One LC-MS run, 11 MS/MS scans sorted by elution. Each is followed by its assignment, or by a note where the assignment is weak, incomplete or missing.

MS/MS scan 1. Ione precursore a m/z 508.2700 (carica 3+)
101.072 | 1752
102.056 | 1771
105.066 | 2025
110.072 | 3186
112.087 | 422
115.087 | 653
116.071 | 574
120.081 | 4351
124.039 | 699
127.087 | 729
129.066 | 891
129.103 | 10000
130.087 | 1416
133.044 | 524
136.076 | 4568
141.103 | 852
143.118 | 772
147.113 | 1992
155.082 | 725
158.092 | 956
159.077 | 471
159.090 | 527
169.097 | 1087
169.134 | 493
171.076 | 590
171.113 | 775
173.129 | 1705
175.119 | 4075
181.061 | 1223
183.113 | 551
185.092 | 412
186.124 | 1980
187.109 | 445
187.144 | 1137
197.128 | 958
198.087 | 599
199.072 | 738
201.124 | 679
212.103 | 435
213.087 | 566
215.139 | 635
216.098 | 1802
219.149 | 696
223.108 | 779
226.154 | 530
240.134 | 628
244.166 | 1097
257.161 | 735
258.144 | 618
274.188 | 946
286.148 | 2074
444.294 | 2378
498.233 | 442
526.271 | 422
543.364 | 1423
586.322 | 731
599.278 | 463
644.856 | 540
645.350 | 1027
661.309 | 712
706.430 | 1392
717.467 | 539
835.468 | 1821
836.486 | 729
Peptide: SQQSAGKEYVGIVR picked at isotope +1 (more likely than not); or SQQ(deam)SAGKEYVGIVR (less likely)
Either deamidation, or the instrument picked a heavier isotope.
Peaks accounted for for the first candidate: imm Q = 101.072; imm E = 102.056; imm R-17 = 112.087; imm Y = 136.076; y1-17 = 158.092; y1 = 175.119; b2-18 = 198.087; b2-17 = 199.072; b2 = 216.098; y2-17 = 257.161; y2 = 274.188; y4 = 444.294; y5 = 543.364; y12-18^2+ = 644.856; y12-17^2+ = 645.350; y6 = 706.430; y7 = 835.468

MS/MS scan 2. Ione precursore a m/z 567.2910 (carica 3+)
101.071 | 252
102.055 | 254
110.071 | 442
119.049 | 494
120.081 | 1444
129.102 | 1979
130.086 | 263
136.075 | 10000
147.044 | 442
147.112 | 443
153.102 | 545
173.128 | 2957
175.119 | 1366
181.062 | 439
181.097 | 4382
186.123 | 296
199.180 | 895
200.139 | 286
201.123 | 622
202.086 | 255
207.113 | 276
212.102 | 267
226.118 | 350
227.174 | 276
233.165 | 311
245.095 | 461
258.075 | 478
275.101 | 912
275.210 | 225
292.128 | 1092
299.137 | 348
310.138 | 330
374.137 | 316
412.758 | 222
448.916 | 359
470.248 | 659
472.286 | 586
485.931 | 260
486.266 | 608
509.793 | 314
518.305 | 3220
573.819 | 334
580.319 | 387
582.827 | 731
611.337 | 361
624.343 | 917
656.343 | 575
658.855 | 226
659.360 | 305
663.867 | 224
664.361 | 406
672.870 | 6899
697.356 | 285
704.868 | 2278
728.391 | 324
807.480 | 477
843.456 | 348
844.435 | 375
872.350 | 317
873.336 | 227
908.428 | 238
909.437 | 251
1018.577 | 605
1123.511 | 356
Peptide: YQPM(ox)EPNPRVPLSR (almost certain)
Chemical formula: C74H118N22O22S
Peaks accounted for: imm Q = 101.071; imm E = 102.055; imm Y = 136.075; y1 = 175.119; b2-17 = 275.101; b2 = 292.128; int PM(ox)E = 374.137; y7^2+ = 412.758; y12^3+ = 470.248; y4 = 472.286; y9-17^2+ = 509.793; y9^2+ = 518.305; y10-18^2+ = 573.819; y10^2+ = 582.827; y11-64^2+ = 624.343; y11^2+ = 656.343; y12-64^2+ = 672.870; y12^2+ = 704.868; y7-17 = 807.480; y9-17 = 1018.577

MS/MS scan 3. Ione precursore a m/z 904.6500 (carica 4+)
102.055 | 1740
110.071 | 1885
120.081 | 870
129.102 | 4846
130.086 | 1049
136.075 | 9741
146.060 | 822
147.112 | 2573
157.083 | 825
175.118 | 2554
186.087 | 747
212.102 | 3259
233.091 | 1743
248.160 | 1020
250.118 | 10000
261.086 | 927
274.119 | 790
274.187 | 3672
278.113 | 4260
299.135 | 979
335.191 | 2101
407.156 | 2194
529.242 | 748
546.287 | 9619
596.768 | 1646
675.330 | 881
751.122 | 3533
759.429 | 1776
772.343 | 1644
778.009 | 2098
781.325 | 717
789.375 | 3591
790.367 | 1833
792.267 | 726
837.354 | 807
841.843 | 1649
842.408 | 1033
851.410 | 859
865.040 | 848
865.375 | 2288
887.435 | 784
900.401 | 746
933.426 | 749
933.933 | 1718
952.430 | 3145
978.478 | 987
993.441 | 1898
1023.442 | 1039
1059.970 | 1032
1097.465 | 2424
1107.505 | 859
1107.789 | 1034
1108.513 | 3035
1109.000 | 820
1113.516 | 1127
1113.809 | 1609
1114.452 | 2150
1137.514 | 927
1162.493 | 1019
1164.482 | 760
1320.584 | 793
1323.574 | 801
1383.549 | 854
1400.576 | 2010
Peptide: NYEYC(cam)RLDGQTPHDERQ(deam)DSINAYNEPNSTK (more likely than not); or NYEYC(cam)RLDGQTPHDERQDSINAYNEPNSTK picked at isotope +1 (less likely); or NYEYC(cam)RLDGQTPHDERQDSIN(deam)AYNEPNSTK (less likely)
Peaks accounted for for the first candidate: imm E = 102.055; imm H = 110.071; y1-18 = 129.102; y1-17 = 130.086; imm Y = 136.075; y1 = 147.112; int GQ = 186.087; int PN = 212.102; y2 = 248.160; a2 = 250.118; b2-17 = 261.086; b2 = 278.113; int PNS = 299.135; y3 = 335.191; b3 = 407.156; y5 = 546.287; y6 = 675.330; y7-17 = 772.343; y7 = 789.375; b21^3+ = 865.040; b21^3+ iso1 = 865.375; precursor-17^4+ = 900.401; y16^2+ = 933.933; y8 = 952.430; y18^2+ = 1059.970; y19^2+ = 1108.513; b8 = 1114.452; y10 = 1137.514; y12-17 = 1320.584; b22-18^2+ = 1323.574; b11-17 = 1383.549; b11 = 1400.576

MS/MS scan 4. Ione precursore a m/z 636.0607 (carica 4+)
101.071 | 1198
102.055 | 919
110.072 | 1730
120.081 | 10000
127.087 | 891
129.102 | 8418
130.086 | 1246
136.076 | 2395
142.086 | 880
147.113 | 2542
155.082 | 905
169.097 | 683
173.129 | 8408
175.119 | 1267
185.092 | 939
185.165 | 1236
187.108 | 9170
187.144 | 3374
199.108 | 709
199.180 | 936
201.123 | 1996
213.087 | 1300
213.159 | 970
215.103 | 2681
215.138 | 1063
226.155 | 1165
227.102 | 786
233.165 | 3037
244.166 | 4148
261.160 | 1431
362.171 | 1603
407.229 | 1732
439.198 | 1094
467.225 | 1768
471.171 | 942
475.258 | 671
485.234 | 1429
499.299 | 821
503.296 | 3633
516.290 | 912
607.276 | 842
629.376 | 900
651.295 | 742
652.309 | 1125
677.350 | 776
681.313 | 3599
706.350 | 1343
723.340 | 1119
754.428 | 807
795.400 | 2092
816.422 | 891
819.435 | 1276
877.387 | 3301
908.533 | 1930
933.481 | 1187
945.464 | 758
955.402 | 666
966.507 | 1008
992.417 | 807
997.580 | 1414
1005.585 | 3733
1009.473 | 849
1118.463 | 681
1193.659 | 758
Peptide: DVFLVKEHPDPGSKDPEEDYPK (highly likely)
Chemical formula: C114H169N27O39
Peaks accounted for: imm E = 102.055; imm H = 110.072; imm F = 120.081; y1-18 = 129.102; y1-17 = 130.086; imm Y = 136.076; y1 = 147.113; a2 = 187.108; b2 = 215.103; y2-18 = 226.155; y2 = 244.166; b3 = 362.171; y3 = 407.229; y7^2+ = 439.198; int DPEE = 471.171; b4 = 475.258; int PGSKD = 485.234; y5 = 651.295; y12^2+ = 681.313; y7 = 877.387; y8 = 992.417

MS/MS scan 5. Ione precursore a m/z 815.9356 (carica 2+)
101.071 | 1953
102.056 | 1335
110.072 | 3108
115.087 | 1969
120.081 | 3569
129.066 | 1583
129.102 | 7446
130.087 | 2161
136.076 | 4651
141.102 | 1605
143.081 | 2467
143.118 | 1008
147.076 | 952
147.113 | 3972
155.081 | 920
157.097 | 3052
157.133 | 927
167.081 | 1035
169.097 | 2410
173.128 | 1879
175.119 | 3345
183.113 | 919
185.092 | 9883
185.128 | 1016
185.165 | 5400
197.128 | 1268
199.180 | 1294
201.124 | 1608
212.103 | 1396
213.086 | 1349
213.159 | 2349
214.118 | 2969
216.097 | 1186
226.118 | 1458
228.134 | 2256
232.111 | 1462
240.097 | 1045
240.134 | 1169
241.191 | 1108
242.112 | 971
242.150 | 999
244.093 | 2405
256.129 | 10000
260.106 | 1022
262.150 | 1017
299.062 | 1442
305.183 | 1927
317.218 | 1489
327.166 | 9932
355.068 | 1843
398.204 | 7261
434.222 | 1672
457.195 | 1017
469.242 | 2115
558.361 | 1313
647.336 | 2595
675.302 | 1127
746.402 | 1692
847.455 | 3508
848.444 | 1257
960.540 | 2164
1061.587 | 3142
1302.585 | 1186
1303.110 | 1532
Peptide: VLGGN(deam)QTLTVNVEGTK (more likely than not); or VLGGNQ(deam)TLTVNVEGTK (less likely)
Localization is not certain.
Peaks accounted for for the first candidate: imm Q = 101.071; imm E = 102.056; y1-18 = 129.102; y1-17 = 130.087; y1 = 147.113; a2 = 185.165; b2 = 213.159; y3 = 305.183; y4 = 434.222; y6 = 647.336; y7 = 746.402; y8 = 847.455; y9 = 960.540; y10 = 1061.587

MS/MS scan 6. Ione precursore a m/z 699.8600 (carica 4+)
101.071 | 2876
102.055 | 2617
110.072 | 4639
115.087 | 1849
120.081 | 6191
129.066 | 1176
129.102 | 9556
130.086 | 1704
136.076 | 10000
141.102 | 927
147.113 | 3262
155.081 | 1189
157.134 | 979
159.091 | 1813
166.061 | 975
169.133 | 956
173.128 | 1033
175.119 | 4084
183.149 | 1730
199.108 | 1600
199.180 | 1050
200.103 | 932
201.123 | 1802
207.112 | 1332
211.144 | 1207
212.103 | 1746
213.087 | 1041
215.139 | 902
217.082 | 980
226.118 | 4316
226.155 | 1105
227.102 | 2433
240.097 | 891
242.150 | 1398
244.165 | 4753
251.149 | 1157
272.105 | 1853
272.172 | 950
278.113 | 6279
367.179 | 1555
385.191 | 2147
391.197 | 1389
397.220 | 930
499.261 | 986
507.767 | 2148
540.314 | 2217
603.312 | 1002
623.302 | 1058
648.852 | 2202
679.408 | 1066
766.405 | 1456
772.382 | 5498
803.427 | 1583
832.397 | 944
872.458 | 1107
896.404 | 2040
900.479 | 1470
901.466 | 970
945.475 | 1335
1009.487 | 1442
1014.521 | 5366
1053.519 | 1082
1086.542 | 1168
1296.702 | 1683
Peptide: KSVPQPEFSEAAQTPLWKPQSSEPK (highly likely)
Chemical formula: C126H194N32O40
Peaks accounted for: imm Q = 101.071; imm E = 102.055; imm F = 120.081; y1-18 = 129.102; y1-17 = 130.086; y1 = 147.113; imm W = 159.091; b2-17 = 199.108; y2-18 = 226.155; y2 = 244.165; b5 = 540.314; y11^2+ = 648.852; b7 = 766.405; y7 = 772.382; y8 = 900.479; y11 = 1296.702

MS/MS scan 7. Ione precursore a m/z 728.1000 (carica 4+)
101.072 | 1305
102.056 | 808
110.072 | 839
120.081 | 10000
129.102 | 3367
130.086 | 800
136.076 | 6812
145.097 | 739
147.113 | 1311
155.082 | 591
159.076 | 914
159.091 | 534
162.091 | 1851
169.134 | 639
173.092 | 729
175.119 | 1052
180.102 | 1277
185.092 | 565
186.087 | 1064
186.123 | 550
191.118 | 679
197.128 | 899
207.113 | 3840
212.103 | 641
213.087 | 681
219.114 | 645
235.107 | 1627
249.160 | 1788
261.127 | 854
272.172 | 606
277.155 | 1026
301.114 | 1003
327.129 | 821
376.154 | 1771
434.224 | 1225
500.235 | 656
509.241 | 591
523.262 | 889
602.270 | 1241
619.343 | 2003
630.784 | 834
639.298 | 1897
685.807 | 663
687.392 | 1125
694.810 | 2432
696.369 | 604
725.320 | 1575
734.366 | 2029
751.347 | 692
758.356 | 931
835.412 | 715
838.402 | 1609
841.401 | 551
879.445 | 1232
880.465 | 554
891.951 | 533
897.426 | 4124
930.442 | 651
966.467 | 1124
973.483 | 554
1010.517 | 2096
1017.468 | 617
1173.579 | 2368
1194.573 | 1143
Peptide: FSPDGNRFATASADGQIYIYDGKTGEK picked at isotope +1 (highly likely)
Chemical formula: C128H190N34O44
Peaks accounted for: imm Q = 101.072; imm E = 102.056; imm F = 120.081; y1-18 = 129.102; y1-17 = 130.086; imm Y = 136.076; int AT-28 = 145.097; y1 = 147.113; int AT-18 = 155.082; int AS = 159.076; int AT = 173.092; int SP = 185.092; int GQ = 186.087; int GK = 186.123; int FA-28 = 191.118; a2 = 207.113; int PD = 213.087; int FA = 219.114; b2 = 235.107; int IY-28 = 249.160; int IY = 277.155; int DGQ = 301.114; y4 = 434.224; y6 = 619.343; y7 = 734.366; y8 = 897.426; y9 = 1010.517; y10 = 1173.579; y22-17^2+ = 1194.573

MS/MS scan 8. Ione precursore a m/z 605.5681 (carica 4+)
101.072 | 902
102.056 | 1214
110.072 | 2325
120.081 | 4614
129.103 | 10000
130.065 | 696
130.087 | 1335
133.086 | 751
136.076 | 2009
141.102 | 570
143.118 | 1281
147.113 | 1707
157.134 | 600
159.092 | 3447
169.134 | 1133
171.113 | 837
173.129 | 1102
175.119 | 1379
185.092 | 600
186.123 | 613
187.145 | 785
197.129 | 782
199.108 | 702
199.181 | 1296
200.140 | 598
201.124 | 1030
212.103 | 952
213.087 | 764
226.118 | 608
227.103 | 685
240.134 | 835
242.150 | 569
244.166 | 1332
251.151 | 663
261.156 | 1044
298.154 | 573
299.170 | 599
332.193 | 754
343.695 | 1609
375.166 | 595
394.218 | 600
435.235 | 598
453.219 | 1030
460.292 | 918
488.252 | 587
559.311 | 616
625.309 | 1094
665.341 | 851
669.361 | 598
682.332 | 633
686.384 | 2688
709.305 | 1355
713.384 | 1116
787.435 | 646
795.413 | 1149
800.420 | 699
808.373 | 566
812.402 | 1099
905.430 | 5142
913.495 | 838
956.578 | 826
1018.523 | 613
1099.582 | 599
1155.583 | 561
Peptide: KLQEVDSLWKEFETPEKANK (almost certain)
Chemical formula: C109H171N27O35
Peaks accounted for: imm Q = 101.072; imm E = 102.056; imm F = 120.081; y1-18 = 129.103; y1-17 = 130.087; y1 = 147.113; imm W = 159.092; y2 = 261.156; y3 = 332.193; y6^2+ = 343.695; y7^2+ = 394.218; y4 = 460.292; y6-17 = 669.361; y6 = 686.384; b6 = 713.384; y7 = 787.435; b7 = 800.420; b8 = 913.495; b9 = 1099.582

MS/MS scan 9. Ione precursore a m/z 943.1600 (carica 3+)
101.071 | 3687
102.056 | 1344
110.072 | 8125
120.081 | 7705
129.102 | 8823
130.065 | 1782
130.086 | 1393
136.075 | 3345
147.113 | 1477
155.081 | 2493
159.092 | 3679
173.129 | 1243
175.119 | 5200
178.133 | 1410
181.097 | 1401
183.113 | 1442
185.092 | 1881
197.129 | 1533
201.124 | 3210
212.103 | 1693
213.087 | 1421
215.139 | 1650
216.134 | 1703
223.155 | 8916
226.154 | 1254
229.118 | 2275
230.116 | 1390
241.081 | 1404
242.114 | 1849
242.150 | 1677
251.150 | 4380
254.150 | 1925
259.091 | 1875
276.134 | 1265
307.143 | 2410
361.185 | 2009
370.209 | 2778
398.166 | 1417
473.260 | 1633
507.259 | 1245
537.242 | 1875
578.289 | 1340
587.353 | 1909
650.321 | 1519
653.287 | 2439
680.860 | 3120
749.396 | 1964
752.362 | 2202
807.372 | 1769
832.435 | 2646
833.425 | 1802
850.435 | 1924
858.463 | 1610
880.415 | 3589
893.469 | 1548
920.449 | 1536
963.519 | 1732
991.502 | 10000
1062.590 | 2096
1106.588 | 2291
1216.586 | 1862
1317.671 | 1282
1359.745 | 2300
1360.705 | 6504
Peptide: HIGNDIVTIVFQEPGSKPFC(cam)PTTIR picked at isotope +1 (highly likely)
Chemical formula: C127H200N34O37S
Peaks accounted for: imm Q = 101.071; imm E = 102.056; imm H = 110.072; imm F = 120.081; int PG = 155.081; int VT-28 = 173.129; y1 = 175.119; int VT-18 = 183.113; int TI-18 = 197.129; int VT = 201.124; int TI = 215.139; int SK = 216.134; a2 = 223.155; int KP = 226.154; int DI = 229.118; int PGS = 242.114; b2 = 251.150; int FQ = 276.134; int PGSK = 370.209; b9-18^2+ = 473.260; b5 = 537.242; y5 = 587.353; b6 = 650.321; y12^2+ = 680.860; b7 = 749.396; b8-18 = 832.435; b8-17 = 833.425; b8 = 850.435; b9 = 963.519; y8 = 991.502; b10 = 1062.590; b24-18^2+ = 1317.671; y12 = 1360.705

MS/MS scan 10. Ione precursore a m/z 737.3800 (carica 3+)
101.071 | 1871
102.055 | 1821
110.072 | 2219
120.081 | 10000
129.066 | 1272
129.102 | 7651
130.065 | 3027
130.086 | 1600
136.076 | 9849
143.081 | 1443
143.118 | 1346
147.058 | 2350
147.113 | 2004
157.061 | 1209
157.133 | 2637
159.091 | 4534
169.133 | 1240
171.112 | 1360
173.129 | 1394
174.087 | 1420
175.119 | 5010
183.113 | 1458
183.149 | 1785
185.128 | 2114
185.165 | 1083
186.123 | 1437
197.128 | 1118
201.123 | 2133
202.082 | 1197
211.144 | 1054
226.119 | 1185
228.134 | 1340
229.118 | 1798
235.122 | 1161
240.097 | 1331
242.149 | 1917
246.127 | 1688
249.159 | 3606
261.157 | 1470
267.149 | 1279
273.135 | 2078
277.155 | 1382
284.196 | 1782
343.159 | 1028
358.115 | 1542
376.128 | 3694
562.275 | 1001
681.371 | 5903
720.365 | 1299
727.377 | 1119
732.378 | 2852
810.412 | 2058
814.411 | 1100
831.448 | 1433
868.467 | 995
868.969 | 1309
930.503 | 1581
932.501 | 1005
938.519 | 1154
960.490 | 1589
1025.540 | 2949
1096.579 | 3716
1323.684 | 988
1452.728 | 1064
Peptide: (carb)-NSMVALVENLASKEPFYVR (almost certain)
Chemical formula: C98H156N26O30S
Peaks accounted for: imm E = 102.055; imm F = 120.081; imm Y = 136.076; y1 = 175.119; int VAL = 284.196; int VEN = 343.159; b3-18 = 358.115; b3 = 376.128; y5 = 681.371; y6 = 810.412; y15^2+ = 868.467; y15^2+ iso1 = 868.969; y7 = 938.519; y8 = 1025.540; y9 = 1096.579; y12 = 1452.728

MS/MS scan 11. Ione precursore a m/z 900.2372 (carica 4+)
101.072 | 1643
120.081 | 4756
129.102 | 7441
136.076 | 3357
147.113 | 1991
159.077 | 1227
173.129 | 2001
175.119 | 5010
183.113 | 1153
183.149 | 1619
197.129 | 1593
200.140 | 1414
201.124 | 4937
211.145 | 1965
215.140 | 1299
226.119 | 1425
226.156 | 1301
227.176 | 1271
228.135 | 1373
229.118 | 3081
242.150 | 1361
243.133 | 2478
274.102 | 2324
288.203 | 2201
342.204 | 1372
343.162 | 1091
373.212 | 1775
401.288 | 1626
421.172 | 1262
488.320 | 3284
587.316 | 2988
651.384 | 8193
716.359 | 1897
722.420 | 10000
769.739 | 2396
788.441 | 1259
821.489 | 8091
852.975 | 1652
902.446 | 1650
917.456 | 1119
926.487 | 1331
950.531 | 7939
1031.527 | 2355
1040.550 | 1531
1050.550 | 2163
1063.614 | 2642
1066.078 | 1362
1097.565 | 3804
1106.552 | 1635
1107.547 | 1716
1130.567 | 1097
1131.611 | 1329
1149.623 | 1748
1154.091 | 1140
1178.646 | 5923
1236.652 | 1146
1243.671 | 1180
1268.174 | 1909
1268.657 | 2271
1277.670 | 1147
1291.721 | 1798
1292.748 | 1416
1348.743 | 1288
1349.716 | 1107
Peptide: KPPLLNNADSVQAKVEM(ox)LDNLLDIEVAYSLLR (almost certain)
Chemical formula: C159H265N41O51S
Peaks accounted for: imm Q = 101.072; imm Y = 136.076; int SL-28 = 173.129; y1 = 175.119; int SL-18 = 183.113; int PL-28 = 183.149; int AK = 200.140; int SL = 201.124; int PL = 211.145; int IE-28 = 215.140; b2 = 226.156; int LL = 227.176; int LN = 228.135; int VE = 229.118; int IE = 243.133; int ADS = 274.102; y2 = 288.203; int LLD = 342.204; int LDN = 343.162; y3 = 401.288; y4 = 488.320; y5 = 651.384; y6 = 722.420; b21^3+ = 769.739; b15^2+ = 788.441; y7 = 821.489; b16^2+ = 852.975; b17^2+ = 926.487; y8 = 950.531; b19-18^2+ = 1031.527; b19^2+ = 1040.550; b10 = 1050.550; y9 = 1063.614; b20^2+ = 1097.565; b11-18 = 1131.611; b11 = 1149.623; b21^2+ = 1154.091; y10 = 1178.646; b23^2+ = 1268.174; b12 = 1277.670; y11 = 1291.721; b13 = 1348.743

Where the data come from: The sample was taken from Homo sapiens. Conditions of this sample: material: peripheral blood mononuclear cells; treatment: untreated control; extract: nuclear proteins; method: Q Exactive LC-MS/MS. For digestion, trypsin was used. Fragmentation was done with HCD.